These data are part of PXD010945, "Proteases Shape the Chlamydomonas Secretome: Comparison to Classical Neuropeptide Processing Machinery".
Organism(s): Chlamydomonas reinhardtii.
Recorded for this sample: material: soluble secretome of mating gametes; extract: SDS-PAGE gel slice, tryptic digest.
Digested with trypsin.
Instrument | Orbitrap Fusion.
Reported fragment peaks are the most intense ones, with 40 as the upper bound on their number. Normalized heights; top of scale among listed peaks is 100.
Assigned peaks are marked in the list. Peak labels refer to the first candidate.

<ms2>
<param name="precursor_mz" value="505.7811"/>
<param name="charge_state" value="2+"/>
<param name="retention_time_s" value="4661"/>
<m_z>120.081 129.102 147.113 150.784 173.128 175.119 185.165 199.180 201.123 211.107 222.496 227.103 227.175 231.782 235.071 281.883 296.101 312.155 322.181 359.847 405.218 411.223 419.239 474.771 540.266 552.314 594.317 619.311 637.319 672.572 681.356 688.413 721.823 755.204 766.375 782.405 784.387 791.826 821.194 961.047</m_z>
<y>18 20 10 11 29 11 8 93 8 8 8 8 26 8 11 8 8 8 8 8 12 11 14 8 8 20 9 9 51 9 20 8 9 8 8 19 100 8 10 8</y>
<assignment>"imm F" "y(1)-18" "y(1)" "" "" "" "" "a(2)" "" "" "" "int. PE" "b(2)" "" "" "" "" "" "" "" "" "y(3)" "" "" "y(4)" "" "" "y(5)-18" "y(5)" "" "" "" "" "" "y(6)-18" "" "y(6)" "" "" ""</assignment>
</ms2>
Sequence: LIFPETYK, probability 0.99
Mods: none
Molecular formula: C50H75N9O13
Monoisotopic mass: 1009.5484 Da
Intensity explained: 55%
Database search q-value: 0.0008
Species: Chlamydomonas reinhardtii
Measured neutral mass: 1009.548 Da
Order not shown by the fragments: T6-Y7